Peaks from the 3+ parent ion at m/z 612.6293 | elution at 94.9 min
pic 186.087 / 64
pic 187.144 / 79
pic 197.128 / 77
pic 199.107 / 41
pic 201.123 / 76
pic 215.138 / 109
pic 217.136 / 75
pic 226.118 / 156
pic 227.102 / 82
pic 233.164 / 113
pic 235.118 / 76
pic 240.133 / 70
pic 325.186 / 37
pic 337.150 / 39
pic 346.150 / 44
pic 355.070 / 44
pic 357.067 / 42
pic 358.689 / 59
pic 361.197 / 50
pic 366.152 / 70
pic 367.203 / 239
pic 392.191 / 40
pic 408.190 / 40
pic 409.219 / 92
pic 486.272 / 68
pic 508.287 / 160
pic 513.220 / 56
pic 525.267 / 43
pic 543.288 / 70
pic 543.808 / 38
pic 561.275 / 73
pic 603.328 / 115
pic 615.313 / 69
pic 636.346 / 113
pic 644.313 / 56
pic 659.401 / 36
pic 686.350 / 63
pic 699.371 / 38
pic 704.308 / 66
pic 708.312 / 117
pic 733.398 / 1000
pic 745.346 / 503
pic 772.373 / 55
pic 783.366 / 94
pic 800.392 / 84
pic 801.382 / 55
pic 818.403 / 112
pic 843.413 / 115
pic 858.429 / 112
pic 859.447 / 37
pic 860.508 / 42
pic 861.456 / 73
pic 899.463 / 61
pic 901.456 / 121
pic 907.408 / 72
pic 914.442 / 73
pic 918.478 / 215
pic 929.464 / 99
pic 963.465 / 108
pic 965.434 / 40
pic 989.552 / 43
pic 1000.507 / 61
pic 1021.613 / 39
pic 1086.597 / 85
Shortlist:
#1 RGLSESDIAAQM[Oxidation]EAWR [high]
Theoretical neutral mass: 1834.8632 Da
Mass error: +1.6 ppm
Matched intensity: 24%
Bond coverage: 8 of 15
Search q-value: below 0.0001
Protein: Small ribosomal subunit protein bS16 (rpsP, Q8KD88)
Location: 87-102
Organism: Chlorobaculum tepidum
Neutral mass: 1834.866 Da
Ion assignments: y(5)-NH3++ (346.150), y(2)+ (361.197), b(5)+ (543.288), y(4)+ (561.275), y(5)-CH4SO+ (644.313), y(5)+ (708.312), b(7)+ (745.346), y(6)-CH4SO+ (772.373), y(7)-CH4SO+ (843.413), b(8)+ (858.429), y(7)+ (907.408), y(8)-CH4SO+ (914.442), b(9)+ (929.464), b(10)+ (1000.507)
Apparently also in the isolation window: EFKVEANVGQPQVAYR (3+), giving y(3)+ (409.219), y(4)+ (508.287), y(5)+ (636.346), y(6)+ (733.398), b(7)+ (818.403), y(7)+ (861.456), y(8)+ (918.478)

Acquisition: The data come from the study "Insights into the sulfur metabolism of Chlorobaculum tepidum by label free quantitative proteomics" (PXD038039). Organism: Chlorobaculum tepidum TLS. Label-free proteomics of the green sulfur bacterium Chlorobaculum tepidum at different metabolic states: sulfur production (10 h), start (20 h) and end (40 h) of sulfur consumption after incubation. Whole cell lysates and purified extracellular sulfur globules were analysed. Conditions of this sample: material: whole cell lysate; time: 20 hours post incubation. Digestion protease: trypsin. Peptides were fragmented with HCD.